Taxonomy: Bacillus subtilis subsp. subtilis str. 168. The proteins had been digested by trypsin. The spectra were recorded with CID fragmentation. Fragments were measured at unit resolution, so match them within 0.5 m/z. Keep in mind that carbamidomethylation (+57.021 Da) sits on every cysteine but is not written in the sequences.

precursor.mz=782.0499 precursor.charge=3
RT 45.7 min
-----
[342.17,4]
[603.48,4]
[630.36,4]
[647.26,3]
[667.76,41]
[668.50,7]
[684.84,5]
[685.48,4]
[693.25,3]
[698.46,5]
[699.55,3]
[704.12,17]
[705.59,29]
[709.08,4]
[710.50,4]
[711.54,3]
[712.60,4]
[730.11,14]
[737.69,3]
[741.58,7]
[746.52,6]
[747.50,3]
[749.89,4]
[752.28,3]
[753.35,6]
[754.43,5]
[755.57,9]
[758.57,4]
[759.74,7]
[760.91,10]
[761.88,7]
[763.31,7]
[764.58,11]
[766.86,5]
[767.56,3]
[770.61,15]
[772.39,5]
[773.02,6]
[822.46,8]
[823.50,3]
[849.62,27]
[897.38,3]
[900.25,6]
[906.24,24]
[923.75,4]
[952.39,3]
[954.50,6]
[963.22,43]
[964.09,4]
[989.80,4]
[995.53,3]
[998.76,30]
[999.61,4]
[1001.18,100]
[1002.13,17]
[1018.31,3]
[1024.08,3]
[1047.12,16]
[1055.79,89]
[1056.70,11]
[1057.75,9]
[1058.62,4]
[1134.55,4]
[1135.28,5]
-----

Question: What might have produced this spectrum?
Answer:
1) SFNANLDTLYRQVIM[Oxidation]DHYK (secure)

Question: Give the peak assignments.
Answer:
603.48 y(9)^2
647.26 b(6)
684.84 y(10)^2
704.12 y(17)^3 or b(12)-17^2
712.60 b(12)^2
741.58 y(11)^2
822.46 y(6)
823.50 y(6) isotope
849.62 y(13)^2
906.24 y(14)^2
963.22 y(15)^2
998.76 y(16)^2
1055.79 y(17)^2

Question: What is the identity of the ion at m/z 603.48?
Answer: The peak at m/z 603.48 is the ion y(9)^2, which here means the last 9 residues (RQVIMDHYK), charge 2+.

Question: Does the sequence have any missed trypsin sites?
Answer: Yes: after R11 (1 in all).

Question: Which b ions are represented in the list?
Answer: b6 and b12.

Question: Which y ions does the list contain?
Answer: y6, y9, y10, y11, y13, y14, y15, y16 and y17.